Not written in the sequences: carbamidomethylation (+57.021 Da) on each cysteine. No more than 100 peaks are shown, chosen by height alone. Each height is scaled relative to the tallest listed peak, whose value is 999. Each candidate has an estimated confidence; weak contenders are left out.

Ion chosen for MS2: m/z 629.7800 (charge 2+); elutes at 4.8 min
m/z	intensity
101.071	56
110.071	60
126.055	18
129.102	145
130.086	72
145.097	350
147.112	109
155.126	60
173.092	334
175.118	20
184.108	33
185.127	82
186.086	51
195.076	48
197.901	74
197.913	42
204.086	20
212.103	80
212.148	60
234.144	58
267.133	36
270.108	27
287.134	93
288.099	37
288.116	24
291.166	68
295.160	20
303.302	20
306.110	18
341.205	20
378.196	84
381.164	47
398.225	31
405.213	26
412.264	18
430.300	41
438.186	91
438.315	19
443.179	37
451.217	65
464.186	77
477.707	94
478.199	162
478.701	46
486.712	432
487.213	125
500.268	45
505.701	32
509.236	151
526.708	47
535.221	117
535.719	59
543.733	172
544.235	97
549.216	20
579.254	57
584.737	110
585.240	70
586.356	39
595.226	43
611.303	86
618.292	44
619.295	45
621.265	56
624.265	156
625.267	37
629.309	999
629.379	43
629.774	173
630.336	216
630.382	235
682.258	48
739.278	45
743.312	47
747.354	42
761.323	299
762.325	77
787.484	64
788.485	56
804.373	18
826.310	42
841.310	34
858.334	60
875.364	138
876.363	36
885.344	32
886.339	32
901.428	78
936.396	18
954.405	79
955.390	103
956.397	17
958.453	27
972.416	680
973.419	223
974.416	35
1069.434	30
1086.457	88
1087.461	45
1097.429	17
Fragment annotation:
147.112: y1
234.144: y2
291.166: y3
378.196: y4
509.236: y5
624.265: y6
761.323: y7
381.164: y7++
875.364: y8
438.186: y8++
972.416: y9
486.712: y9++
1086.457: y10
543.733: y10++
579.254: y11++
173.092: b2
287.134: b3
129.102: y1-H2O
130.086: y1-NH3
743.312: y7-H2O
858.334: y8-NH3
954.405: y9-H2O
955.390: y9-NH3
477.707: y9-H2O++
478.199: y9-NH3++
1069.434: y10-NH3
535.221: y10-NH3++
270.108: b3-NH3
145.097: a2
621.265: precursor-NH3++
629.774: precursor++
184.108: NP-CO internal
186.086: AN internal
212.103: NP internal
464.186: PNHD internal
595.226: PNHDM internal
682.258: PNHDMS internal
110.071: Imm-H
478.701: y9-NH3++ M+1
487.213: y9++ M+1
535.719: y10-NH3++ M+1
544.235: y10++ M+1
625.267: y6 M+1
762.325: y7 M+1
876.363: y8 M+1
956.397: y9-NH3 M+1
973.419: y9 M+1
974.416: y9 M+2
1087.461: y10 M+1
Peptide matches:
  TANPNHDMSGSK (confidence 90%)
Modified residues: none
Theoretical neutral mass: 1257.5408 Da
Intensity explained: 63%
Organism: Homo sapiens
Measured neutral mass: 1257.545 Da

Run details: Sample: Homo sapiens. Recorded for this sample: strain: HEK293; material: cells; extract: total proteome; method: SILAC labelling; fraction: 07. Enzyme used for proteolysis: trypsin. The fragmentation method was HCD.